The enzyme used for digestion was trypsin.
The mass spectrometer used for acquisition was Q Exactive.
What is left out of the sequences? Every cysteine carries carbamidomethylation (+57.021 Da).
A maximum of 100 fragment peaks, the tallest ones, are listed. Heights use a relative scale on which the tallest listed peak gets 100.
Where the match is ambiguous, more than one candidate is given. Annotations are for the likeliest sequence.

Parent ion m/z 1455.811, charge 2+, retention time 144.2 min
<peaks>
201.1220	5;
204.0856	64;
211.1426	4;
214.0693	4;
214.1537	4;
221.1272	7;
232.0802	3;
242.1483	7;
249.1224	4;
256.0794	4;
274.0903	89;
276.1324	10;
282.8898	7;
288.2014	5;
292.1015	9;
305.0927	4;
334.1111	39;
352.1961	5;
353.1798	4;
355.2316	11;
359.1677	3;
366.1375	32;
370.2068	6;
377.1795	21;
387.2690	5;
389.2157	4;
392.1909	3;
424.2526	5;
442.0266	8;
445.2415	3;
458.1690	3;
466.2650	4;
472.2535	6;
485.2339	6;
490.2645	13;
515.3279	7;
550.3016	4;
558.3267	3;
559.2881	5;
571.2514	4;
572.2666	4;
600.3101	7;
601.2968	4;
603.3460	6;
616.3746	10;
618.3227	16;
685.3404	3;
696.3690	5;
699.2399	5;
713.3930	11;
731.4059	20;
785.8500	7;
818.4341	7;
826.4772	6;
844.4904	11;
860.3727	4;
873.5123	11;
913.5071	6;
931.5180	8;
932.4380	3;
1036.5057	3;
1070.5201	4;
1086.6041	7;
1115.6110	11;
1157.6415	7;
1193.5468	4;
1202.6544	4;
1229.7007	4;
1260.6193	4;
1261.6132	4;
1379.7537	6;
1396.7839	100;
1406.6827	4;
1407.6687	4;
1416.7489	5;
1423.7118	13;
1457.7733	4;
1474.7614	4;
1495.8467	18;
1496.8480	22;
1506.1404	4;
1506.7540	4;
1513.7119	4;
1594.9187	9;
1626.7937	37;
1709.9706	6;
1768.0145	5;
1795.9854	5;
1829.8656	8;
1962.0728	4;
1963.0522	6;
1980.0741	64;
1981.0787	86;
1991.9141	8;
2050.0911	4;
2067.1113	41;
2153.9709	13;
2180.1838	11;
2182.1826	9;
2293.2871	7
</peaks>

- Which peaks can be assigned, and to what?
  y2 +IR 288.2014 | y3 +V 387.2690 | y4 +Q 515.3279 | y5 +T 616.3746 | y8 +GTV 873.5123 | y13 1396.7839 | y14 +V 1495.8467 | y15 +V 1594.9187 | y19 1980.0741 | y20 +S 2067.1113 | y21 +L 2180.1838 | y22 +L 2293.2871 | b2 +TF 249.1224 | b3 +Q 377.1795 | b4 +L 490.2645 | b5 +Q 618.3227 | b6 +L 731.4059 | b7 +L 844.4904 | b8 +S 931.5180 | b10 +PS 1115.6110 | b17 1795.9854 | y13-17 1379.7537 | y19-18 1962.0728 | y19-17 1963.0522 | y20-17 2050.0911 | b3-18 359.1677 | b4-18 472.2535 | b5-18 600.3101 | b5-17 601.2968 | b6-18 713.3930 | b7-18 826.4772 | b8-18 913.5071 | a2 221.1272 | internal-LS 201.1220 | internal-QL-28 214.1537 | internal-QL 242.1483 | internal-FQ 276.1324 | internal-LQL 355.2316 | internal-QLQ 370.2068 | internal-FQL 389.2157 | internal-PSSNV 485.2339 | y14 iso1 1496.8480 | y19 iso1 1981.0787

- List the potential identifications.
  TFQLQLLSPSSNVVPALNQGTVTQVIR, 0.99

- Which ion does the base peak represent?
  The peak at m/z 1396.7839 comes from y13, that is, the last 13 residues (PALNQGTVTQVIR), charge 1+.